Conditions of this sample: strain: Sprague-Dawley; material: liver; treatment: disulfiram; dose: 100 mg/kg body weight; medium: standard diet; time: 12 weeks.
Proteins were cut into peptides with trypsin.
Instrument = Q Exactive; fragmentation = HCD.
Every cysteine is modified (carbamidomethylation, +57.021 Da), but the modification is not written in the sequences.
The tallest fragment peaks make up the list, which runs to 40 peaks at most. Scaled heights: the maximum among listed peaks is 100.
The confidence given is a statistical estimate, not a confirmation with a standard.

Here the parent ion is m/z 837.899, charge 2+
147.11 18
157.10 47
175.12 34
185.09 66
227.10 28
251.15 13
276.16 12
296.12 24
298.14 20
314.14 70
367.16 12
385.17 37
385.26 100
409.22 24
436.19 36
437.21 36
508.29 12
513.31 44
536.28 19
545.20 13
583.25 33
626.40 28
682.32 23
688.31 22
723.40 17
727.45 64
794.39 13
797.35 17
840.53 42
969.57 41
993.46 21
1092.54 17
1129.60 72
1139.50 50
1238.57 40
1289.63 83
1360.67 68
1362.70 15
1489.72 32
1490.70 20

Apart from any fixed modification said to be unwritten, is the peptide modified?
No modifications to list.

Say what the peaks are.
147.11 y1
276.16 y2
436.19 y3
583.25 y4
682.32 y5
797.35 y6
1139.50 y9
1238.57 y10
688.31 y11++
437.21 b4
536.28 b5
993.46 b9
1092.54 b10
409.22 a4
508.29 a5

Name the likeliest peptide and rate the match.
  GELHVDNIDVFCEK (high)
Probably mixed in: SPEACCELTLQPLR [z=2] - y1 175.12, b2 185.09, b3 314.14, b4 385.17, y3 385.26, y4 513.31, b5 545.20, y5 626.40, y6 727.45, y7 840.53, y8 969.57, y9 1129.60, y10 1289.63, y11 1360.67, y12 1489.72